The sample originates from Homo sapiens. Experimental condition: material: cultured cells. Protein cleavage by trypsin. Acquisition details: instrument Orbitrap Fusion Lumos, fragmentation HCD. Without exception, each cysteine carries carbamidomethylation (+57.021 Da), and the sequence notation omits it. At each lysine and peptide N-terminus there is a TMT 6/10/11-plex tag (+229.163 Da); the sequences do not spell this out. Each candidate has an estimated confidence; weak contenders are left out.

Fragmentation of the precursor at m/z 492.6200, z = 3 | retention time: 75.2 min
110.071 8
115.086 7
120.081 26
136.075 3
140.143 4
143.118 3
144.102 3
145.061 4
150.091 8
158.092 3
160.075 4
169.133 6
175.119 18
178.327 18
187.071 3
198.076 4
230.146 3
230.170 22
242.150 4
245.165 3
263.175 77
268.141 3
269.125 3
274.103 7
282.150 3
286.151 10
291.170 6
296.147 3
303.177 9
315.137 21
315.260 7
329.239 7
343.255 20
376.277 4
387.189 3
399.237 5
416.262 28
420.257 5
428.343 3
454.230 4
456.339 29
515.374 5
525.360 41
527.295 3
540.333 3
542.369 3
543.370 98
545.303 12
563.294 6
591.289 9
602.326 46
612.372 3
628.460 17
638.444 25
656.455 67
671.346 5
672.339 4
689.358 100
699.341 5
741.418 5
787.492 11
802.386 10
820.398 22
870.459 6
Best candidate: LISLMSGELQR
Confidence: confident
Could also be: none in contention
Chemical formula: C61[13C]4H115N16[15N]O19S
Precursor error: +0.1 ppm
Share of listed intensity explained: 69%
Organism: Homo sapiens
Precursor neutral mass: 1474.838 Da
Order not fixed by the main ion series: none
Annotation: 175.119 y1+, 303.177 y2+, 416.262 y3+, 545.303 y4+, 602.326 y5+, 689.358 y6+, 820.398 y7+, 343.255 b1+, 456.339 b2+, 543.370 b3+, 656.455 b4+, 787.492 b5+, 158.092 y1-NH3+, 286.151 y2-NH3+, 399.237 y3-NH3+, 527.295 y4-H2O+, 671.346 y6-H2O+, 802.386 y7-H2O+, 525.360 b3-H2O+, 638.444 b4-H2O+, 315.260 a1+, 428.343 a2+, 515.374 a3+, 628.460 a4+, 145.061 internal SG, 187.071 internal GE, 242.150 internal LQ, 274.103 internal SGE, 387.189 internal SGEL, 230.170 intact tag